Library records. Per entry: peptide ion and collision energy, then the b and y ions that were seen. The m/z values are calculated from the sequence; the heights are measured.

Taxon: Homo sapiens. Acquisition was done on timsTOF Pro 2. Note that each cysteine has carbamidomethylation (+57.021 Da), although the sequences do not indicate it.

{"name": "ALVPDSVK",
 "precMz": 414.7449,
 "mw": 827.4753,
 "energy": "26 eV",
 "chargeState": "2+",
 "data": [[246.181, 50, "y2"], [284.197, 48, "b3"], [333.213, 113, "y3"], [448.240, 244, "y4"], [496.277, 25, "b5"], [545.293, 1000, "y5"], [644.361, 292, "y6"], [757.445, 26, "y7"]]}

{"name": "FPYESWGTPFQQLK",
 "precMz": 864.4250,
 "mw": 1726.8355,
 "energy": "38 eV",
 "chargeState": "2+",
 "data": [[260.197, 564, "y2"], [388.255, 410, "y3"], [408.192, 397, "b3"], [516.314, 680, "y4"], [537.234, 1000, "b4"], [624.266, 436, "b5"], [663.382, 128, "y5"], [760.435, 923, "y6"], [810.346, 795, "b6"], [861.483, 141, "y7"], [918.504, 718, "y8"], [968.415, 603, "b8"], [1065.468, 141, "b9"], [1191.616, 141, "y10"], [1468.653, 500, "b12"]]}

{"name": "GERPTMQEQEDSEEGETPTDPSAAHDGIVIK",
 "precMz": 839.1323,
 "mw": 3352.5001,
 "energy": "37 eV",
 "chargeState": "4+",
 "data": [[336.660, 489, "b6^2"], [343.172, 353, "b3"], [400.690, 309, "b7^2"], [465.211, 230, "b8^2"], [529.371, 158, "y5"], [541.273, 353, "b5"], [554.311, 432, "y11^2"], [644.398, 173, "y6"], [651.275, 295, "b11^2"], [662.349, 453, "y13^2"], [672.313, 86, "b6"], [694.791, 309, "b12^2"], [710.875, 1000, "y14^2"], [759.312, 281, "b13^2"], [761.399, 403, "y15^2"], [781.457, 259, "y7"], [800.372, 158, "b7"], [823.834, 360, "b14^2"], [825.920, 237, "y16^2"], [852.494, 273, "y8"], [854.431, 576, "y17^2"], [929.415, 173, "b8"], [967.389, 345, "b17^2"], [983.474, 345, "y19^2"], [1026.990, 94, "y20^2"], [1057.473, 353, "b9"], [1066.440, 151, "b19^2"], [1107.616, 108, "y11"], [1149.024, 266, "y22^2"], [1186.516, 237, "b10"], [1301.543, 302, "b11"]]}

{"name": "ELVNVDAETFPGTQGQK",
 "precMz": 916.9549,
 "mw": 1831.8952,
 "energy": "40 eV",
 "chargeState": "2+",
 "data": [[243.134, 980, "b2"], [332.193, 1000, "y3"], [456.245, 961, "b4"], [460.251, 961, "y4"], [715.373, 843, "y7"], [862.442, 255, "y8"], [870.420, 706, "b8"], [963.489, 471, "y9"], [971.468, 627, "b9"]]}